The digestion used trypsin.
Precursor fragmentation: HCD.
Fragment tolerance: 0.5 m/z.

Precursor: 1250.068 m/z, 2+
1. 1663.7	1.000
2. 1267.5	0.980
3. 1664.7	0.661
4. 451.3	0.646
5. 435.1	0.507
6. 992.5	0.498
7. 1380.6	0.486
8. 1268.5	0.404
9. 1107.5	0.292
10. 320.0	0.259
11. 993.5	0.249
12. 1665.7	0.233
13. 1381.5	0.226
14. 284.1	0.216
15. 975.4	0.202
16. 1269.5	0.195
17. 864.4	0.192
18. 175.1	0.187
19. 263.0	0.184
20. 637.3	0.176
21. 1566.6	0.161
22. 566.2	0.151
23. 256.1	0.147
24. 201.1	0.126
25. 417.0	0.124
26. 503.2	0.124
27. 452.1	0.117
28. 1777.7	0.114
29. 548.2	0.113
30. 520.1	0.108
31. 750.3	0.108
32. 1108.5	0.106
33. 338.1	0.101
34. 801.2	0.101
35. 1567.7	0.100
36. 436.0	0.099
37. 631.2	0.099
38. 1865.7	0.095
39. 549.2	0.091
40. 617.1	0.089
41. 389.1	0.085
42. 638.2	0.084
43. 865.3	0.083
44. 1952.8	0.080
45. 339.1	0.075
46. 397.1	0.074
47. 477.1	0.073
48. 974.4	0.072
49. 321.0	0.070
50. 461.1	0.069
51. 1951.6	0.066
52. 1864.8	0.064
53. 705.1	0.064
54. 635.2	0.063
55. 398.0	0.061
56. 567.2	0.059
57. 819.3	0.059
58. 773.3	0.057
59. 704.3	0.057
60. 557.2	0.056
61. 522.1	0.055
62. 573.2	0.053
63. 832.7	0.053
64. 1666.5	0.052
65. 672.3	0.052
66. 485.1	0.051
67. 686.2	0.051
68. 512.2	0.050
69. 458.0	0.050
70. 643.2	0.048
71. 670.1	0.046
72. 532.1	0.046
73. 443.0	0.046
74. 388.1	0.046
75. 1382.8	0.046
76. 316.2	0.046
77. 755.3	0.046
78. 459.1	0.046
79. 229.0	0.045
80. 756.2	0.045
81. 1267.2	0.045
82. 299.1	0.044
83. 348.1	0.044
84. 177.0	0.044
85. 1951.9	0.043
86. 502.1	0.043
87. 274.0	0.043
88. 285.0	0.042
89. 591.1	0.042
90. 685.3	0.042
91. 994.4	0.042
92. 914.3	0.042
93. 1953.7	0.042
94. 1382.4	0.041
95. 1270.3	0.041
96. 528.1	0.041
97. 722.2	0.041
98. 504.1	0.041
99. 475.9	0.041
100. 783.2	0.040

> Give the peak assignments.
175.1 y1, 338.1 y2, 451.3 y3, 566.2 y4, 637.3 y5, 750.3 y6, 864.4 y7, 992.5 y8, 1107.5 y9, 1267.5 y10, 1380.6 y11, 1566.6 y12, 1663.7 y13, 1777.7 y14, 1864.8 y15, 1951.9 y16, 320.0 b3, 435.1 b4, 548.2 b5, 635.2 b6, 722.2 b7, 974.4 y8-H2O, 975.4 y8-NH3, 417.0 b4-H2O, 617.1 b6-H2O, 704.3 b7-H2O, 819.3 b8-NH3, 520.1 a5, 436.0 b4 isotope, 452.1 y3 isotope, 567.2 y4 isotope, 638.2 y5 isotope, 865.3 y7 isotope, 993.5 y8 isotope, 1108.5 y9 isotope, 1268.5 y10 isotope, 1381.5 y11 isotope, 1567.7 y12 isotope, 1664.7 y13 isotope

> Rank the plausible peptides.
1) DGFDISSNPWIC[+57.0215]DQNLADLYR - near certain, 99%